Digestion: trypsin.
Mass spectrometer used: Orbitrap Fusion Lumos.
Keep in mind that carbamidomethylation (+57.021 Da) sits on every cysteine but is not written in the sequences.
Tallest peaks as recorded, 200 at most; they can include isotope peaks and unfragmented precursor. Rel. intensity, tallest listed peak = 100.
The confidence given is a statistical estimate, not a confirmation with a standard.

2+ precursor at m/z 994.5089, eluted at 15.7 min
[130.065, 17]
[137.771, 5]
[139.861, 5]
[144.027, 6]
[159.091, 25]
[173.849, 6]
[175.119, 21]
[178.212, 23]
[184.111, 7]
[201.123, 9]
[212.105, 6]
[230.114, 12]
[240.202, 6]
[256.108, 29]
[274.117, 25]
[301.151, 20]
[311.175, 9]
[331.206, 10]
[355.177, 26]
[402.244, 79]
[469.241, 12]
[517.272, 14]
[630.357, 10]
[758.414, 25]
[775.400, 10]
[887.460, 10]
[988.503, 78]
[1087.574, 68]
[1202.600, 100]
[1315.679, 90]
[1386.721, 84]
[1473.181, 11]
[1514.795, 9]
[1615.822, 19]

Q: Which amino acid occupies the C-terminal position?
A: R (arginine).

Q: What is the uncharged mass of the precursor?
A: 1987.003 Da, calculated as (m/z − 1.00728) × 2.

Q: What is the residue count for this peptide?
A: It contains 18 residues.

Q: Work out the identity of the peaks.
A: 175.119 (y1); 331.206 (y3); 402.244 (y4); 517.272 (y5); 630.357 (y6); 758.414 (y7); 887.460 (y8); 988.503 (y9); 1087.574 (y10); 1202.600 (y11); 1315.679 (y12); 1386.721 (y13); 1514.795 (y14); 1615.822 (y15); 274.117 (b2); 256.108 (b2-H2O); 355.177 (b3-H2O); 201.123 (internal VT); 230.114 (internal TQ); 301.151 (internal TQA); 159.091 (Imm-W)

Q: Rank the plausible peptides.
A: WSVTQALDVTEQLDAGVR
Confidence: near certain
Also possible: none

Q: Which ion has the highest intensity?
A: The peak at m/z 1202.600 comes from y11, that is, the last 11 residues (DVTEQLDAGVR), charge 1+.